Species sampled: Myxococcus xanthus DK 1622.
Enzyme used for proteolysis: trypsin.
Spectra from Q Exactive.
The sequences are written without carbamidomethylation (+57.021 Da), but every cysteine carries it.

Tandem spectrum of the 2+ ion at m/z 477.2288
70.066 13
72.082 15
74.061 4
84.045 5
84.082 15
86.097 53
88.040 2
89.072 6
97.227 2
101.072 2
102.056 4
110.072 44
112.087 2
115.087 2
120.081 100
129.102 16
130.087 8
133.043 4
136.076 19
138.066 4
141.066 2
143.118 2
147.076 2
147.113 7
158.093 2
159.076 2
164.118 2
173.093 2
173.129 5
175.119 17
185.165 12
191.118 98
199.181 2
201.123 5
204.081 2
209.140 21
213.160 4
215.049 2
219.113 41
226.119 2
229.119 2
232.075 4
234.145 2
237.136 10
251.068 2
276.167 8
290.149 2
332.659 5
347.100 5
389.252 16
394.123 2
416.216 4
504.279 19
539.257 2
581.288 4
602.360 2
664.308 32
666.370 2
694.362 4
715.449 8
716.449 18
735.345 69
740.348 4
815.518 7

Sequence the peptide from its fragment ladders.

The precursor sits at m/z 477.2288 with charge 2+, so the neutral mass is 952.443 Da.

y series, C-terminal end first, starting from the mass of water plus a proton (19.018):
y1 175.119: +156.101 = R
y2 276.167: +101.048 = T
y3 389.252: +113.085 = L/I
y4 504.279: +115.027 = D
y5 664.308: +160.029 = C(+57.02)
y6 735.345: +71.037 = A
Subtract the last y ion from the whole peptide (MH+): 218.11 = a gap, perhaps A + F

With a proton (1.007) as the starting point, the b ladder from the N-terminus reads:
b2 219.113: +218.106 = a gap, perhaps A + F
b3 290.149: +71.036 = A

Reading, N- to C-terminus: [gap 218.106]ACDLTR (unresolved stretches are given as masses). Any L could be I.

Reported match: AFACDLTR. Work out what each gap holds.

AF accounts for the 218.106 gap (calc. 218.106).
Peptide mass: 952.444 Da (calculated).

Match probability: 99%
Fragment assignments:
175.119: y1
276.167: y2
389.252: y3
504.279: y4
664.308: y5
332.659: y5++
735.345: y6
219.113: b2
290.149: b3
158.093: y1-NH3
191.118: a2
201.123: int DL-CO
204.081: int AC-CO
229.119: int DL
232.075: int AC
347.100: int ACD
74.061: immonium T
86.097: immonium L/I
88.040: immonium D
112.087: immonium R-NH3
120.081: immonium F
133.043: immonium C(cam)